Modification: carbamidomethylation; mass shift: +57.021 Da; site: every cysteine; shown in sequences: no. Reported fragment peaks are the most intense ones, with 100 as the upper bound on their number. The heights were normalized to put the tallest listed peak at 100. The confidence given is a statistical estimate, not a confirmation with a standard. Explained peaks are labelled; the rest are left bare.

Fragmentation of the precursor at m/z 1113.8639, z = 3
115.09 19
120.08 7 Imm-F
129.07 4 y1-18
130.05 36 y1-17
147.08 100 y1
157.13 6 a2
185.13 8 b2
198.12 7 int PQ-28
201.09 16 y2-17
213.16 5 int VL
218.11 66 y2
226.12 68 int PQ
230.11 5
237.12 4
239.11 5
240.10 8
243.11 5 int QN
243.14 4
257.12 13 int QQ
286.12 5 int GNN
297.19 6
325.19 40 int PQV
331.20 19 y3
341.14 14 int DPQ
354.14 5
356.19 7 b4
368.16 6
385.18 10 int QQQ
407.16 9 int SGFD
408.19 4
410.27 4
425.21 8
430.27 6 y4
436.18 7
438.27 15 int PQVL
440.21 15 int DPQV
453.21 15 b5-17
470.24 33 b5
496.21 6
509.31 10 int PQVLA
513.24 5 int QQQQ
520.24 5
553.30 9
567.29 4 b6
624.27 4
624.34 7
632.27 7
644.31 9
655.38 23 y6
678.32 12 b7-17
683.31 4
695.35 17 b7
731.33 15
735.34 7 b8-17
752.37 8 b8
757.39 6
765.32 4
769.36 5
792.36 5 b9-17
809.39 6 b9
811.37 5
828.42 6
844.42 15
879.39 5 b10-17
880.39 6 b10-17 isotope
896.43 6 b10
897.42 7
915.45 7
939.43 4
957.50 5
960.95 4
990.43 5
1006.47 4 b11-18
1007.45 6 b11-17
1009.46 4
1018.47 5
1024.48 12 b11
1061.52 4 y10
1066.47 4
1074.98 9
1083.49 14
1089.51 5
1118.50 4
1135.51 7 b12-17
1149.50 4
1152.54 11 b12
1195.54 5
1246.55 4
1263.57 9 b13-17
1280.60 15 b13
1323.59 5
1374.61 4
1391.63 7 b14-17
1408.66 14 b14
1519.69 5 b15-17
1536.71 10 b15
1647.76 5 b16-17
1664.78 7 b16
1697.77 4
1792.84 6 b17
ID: LAGNNPQGGSQQQQQQQQNMLSGFDPQVLAQ
Chance of being right: 0.99
Elemental formula: C138H219N45O50S | Calculated mass: 3338.5698 Da | Precursor mass error: +0.0 ppm | Matched intensity: 72% | Specificity: one end was not made by the enzyme | Order taken from the database: L1-A2, G3-N4, Q18-L21, S22-D25, P26-Q27

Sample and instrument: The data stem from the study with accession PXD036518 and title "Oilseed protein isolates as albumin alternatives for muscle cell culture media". Recorded for this sample: organism: Brassica napus; material: rapeseed protein isolate; extract: alkaline extraction, acid precipitation, soluble at pH 7.2, ultrafiltration 3 kDa. enzyme=trypsin. Note that the data were acquired on Orbitrap Exploris 480 with HCD fragmentation.